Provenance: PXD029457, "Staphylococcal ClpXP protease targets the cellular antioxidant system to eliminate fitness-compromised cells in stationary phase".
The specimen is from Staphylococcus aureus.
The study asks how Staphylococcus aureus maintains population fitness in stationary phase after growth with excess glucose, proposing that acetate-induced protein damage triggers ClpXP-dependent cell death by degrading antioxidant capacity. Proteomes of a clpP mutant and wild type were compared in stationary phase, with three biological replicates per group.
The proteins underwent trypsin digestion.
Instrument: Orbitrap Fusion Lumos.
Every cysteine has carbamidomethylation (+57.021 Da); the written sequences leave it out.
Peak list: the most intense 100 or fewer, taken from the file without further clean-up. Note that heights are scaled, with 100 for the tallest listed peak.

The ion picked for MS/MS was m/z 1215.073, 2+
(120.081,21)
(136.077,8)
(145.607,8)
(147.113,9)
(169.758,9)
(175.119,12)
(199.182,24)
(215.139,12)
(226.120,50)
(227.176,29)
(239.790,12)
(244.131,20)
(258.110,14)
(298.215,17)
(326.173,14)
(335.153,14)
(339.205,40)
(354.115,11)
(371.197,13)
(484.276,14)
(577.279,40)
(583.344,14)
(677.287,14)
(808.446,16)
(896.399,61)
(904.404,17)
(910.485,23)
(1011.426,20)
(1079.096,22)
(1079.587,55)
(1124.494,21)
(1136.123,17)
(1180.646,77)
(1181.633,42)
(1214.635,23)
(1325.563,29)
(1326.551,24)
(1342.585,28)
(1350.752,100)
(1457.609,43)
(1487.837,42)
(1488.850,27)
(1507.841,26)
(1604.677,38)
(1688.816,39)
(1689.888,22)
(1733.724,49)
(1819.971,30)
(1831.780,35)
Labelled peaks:
120.081 → F immonium
175.119 → y1+
199.182 → a2+
227.176 → b2+
258.110 → int(AAD)
298.215 → b3+
335.153 → y2+
371.197 → int(IAAD)
484.276 → b5+
577.279 → y4+
896.399 → y7+
1011.426 → y8+
1124.494 → y9+
1325.563 → y10-NH3+
1342.585 → y10+
1457.609 → y11+
1604.677 → y12+
1733.724 → y13+
Candidate: LIAADLVEFDW[Dioxidation]LDGFDIECR (probable)
Modifications: dioxidation on W11 | Monoisotopic mass: 2428.1257 Da | Protein match: GTP cyclohydrolase FolE2 (folE2, Q99W43) | Protein positions: 255-274 | Residues the ladder does not order: A4-D5, L6-V7, G14-D16, I17-E18